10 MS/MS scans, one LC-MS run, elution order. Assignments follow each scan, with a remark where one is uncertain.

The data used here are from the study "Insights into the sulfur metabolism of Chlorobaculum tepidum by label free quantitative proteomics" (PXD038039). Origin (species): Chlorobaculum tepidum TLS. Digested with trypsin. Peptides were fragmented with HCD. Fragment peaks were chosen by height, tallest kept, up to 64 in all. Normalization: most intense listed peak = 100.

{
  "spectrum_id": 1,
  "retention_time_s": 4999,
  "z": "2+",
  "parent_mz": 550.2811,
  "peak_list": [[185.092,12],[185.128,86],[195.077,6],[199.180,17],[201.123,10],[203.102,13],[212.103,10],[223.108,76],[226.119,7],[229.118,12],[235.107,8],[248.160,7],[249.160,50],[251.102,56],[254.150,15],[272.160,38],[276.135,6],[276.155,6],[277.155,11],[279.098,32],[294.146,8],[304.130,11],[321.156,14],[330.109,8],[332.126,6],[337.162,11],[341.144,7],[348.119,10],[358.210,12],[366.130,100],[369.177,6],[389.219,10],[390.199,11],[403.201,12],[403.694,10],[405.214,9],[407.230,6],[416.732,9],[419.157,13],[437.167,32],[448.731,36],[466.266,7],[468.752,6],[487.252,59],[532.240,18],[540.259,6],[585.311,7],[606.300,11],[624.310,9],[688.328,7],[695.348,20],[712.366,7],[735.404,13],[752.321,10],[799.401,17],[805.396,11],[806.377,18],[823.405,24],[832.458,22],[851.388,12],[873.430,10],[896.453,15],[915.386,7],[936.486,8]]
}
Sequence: TTPSM[Oxidation]VAFTK at M+1
Posterior probability: 40%
Other possibilities: IYQEAPNHK (20%)
Different peptides fit this precursor.
Annotation under the best match:
b2-H2O	185.092
b2	203.102
y2	248.160
a3	272.160
b4-H2O	369.177
y8-CH4SO(2+)	416.732
y8(2+)	448.731
y4	466.266
y6-NH3	695.348
y6	712.366
y7-CH4SO	735.404
y7	799.401
a8	823.405
y8-CH4SO	832.458
b8	851.388
y8	896.453

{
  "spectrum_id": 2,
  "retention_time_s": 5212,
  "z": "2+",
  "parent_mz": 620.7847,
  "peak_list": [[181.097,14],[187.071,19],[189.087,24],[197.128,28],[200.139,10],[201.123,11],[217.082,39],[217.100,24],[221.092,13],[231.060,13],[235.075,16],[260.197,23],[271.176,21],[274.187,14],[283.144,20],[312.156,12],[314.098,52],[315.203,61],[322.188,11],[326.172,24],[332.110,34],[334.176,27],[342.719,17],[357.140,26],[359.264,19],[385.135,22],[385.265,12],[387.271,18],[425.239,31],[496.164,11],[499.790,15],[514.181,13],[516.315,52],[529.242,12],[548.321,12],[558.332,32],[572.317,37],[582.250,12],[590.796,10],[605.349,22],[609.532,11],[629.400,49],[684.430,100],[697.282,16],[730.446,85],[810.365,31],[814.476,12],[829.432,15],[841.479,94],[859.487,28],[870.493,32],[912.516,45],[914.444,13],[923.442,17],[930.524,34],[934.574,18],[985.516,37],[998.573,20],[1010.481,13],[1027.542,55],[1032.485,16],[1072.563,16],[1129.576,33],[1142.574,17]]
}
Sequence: no confident match

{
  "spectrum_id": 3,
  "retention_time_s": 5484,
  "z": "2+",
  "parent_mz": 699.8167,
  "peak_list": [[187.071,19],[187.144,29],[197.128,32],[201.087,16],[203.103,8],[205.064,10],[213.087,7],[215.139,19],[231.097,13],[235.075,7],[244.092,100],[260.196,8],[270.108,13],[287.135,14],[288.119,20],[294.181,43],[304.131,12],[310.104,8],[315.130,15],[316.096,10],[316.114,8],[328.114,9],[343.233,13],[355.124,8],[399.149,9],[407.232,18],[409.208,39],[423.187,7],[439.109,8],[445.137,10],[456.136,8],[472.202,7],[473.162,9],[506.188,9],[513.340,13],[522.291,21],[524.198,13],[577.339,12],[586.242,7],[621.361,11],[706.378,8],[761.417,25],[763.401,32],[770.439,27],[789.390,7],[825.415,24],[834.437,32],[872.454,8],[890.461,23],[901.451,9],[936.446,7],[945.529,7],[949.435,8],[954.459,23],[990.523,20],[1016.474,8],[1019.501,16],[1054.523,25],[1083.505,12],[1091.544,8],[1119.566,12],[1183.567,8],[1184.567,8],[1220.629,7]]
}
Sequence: no confident match
A peptide near this m/z would explain some peaks: AGDAEEGM[Oxidation]VIDFK/2 at m/z 699.32, with b3 244.092, y2 294.181, b4 315.130, y3 409.208, y4 522.291, y5 621.361, y7 825.415, y8 954.459, y9 1083.505

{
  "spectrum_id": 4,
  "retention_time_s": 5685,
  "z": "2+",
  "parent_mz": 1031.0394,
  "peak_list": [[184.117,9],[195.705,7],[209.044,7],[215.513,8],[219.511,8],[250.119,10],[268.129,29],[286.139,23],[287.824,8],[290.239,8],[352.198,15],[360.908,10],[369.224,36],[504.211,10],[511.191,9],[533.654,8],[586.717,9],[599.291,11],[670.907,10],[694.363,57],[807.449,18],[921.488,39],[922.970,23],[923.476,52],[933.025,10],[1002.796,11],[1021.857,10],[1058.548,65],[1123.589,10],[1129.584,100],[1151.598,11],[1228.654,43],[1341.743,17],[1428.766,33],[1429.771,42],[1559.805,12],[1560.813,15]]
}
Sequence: unassigned

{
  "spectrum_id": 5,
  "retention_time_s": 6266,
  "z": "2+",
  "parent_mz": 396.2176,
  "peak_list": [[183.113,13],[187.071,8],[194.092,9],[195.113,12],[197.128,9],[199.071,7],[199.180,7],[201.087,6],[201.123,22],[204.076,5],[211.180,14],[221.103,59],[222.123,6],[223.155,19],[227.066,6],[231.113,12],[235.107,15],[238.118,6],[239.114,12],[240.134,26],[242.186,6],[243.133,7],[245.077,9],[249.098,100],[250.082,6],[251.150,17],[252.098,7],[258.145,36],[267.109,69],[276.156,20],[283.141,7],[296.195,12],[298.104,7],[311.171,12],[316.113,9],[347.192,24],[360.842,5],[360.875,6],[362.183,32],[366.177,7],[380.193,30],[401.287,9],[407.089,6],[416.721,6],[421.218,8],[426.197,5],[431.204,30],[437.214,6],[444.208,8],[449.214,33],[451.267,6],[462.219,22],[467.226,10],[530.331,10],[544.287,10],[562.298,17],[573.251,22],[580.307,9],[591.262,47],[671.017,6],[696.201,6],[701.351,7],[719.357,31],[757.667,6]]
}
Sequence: not identified
A peptide near this m/z would explain some peaks: GLEHLSLLKEDAEK/4 at m/z 396.22, with y2 276.156, y3 347.192, b4 437.214, y4 462.219, y5 591.262, y6 719.357

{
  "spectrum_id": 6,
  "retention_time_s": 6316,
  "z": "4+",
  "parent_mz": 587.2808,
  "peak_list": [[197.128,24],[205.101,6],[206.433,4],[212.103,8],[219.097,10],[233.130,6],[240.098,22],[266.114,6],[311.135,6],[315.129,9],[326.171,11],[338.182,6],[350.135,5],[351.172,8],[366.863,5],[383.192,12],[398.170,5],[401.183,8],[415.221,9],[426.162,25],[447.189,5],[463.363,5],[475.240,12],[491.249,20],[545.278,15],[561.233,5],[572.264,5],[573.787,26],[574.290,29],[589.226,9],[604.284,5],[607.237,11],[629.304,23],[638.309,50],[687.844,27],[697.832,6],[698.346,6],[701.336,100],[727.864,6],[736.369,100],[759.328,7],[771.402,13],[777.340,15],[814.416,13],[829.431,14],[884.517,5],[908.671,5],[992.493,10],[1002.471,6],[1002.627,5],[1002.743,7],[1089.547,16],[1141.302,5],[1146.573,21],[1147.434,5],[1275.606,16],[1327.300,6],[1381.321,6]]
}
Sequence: none found
A peptide near this m/z would explain some peaks: EQADYIGVPVEGPYKPEHYR/4 at m/z 587.54, with y2 338.182, y3 475.240, y4 604.284, b5 607.237, y5 701.336, b7 777.340, y6 829.431, y7 992.493, y8 1089.547, y9 1146.573, y10 1275.606

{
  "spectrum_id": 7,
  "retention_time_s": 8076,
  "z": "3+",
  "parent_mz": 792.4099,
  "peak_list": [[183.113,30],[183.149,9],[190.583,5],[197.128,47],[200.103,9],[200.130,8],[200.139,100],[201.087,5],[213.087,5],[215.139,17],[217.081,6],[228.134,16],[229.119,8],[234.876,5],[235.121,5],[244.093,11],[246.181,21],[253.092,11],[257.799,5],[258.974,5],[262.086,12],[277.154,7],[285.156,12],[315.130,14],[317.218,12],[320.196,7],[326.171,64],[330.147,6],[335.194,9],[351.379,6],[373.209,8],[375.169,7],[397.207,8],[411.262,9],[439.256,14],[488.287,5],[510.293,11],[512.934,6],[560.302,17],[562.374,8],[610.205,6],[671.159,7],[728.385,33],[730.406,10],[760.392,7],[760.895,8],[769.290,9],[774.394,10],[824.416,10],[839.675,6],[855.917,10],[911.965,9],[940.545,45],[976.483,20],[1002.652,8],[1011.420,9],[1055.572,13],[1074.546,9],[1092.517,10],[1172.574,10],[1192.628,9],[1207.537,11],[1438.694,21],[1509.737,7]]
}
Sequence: no reliable match
A peptide near this m/z would explain some peaks: NLPVEIAQADMHDPIAVNEAVK/3 at m/z 792.07, with b2 228.134, y2 246.181, y3 317.218, y5 560.302, y7 730.406, y9 940.545, y10 1055.572, y11 1192.628, y13 1438.694, y14 1509.737

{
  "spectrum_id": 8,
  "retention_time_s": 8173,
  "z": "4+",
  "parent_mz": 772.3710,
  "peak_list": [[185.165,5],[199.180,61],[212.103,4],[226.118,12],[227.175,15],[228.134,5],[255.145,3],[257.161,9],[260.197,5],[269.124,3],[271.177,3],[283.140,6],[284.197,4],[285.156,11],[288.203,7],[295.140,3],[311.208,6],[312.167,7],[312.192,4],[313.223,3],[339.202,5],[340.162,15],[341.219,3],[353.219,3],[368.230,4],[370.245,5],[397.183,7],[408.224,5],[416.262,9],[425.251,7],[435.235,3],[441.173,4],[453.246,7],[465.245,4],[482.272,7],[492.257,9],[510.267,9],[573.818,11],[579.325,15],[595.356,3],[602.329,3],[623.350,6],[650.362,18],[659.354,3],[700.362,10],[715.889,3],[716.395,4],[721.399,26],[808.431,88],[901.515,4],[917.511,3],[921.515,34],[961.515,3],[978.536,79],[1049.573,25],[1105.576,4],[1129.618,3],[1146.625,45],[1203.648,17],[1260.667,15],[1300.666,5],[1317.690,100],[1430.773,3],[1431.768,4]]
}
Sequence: none found

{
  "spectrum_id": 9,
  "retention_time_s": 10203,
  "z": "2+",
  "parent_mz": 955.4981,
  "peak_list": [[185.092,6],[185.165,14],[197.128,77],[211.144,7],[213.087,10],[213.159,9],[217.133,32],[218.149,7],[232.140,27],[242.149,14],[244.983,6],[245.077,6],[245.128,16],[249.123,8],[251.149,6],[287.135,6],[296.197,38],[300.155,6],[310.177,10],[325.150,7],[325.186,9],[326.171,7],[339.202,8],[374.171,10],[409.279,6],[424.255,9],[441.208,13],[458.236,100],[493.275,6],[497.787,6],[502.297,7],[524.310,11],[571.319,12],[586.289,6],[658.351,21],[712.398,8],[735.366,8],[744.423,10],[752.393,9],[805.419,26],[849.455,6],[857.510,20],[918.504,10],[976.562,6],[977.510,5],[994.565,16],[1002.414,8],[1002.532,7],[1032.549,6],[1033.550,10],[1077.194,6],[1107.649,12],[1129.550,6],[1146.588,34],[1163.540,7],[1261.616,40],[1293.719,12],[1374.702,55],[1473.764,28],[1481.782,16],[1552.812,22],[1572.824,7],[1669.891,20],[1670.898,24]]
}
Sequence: SLRGVYTGAVGFMLPEGR
Posterior probability: 60%
Annotation:
y2	232.140
y4-NH3	441.208
y4	458.236
y5	571.319

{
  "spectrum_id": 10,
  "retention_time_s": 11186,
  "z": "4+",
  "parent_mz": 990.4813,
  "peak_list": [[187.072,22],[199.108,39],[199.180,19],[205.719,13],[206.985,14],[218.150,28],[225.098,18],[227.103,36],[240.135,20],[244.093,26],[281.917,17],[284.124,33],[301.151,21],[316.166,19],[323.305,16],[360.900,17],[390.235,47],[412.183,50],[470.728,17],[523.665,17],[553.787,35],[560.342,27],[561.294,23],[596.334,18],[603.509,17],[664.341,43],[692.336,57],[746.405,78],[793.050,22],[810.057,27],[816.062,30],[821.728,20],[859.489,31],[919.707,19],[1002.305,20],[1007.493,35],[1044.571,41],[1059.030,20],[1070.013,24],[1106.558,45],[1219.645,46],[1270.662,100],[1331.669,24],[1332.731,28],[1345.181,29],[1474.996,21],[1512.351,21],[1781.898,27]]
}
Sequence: no confident match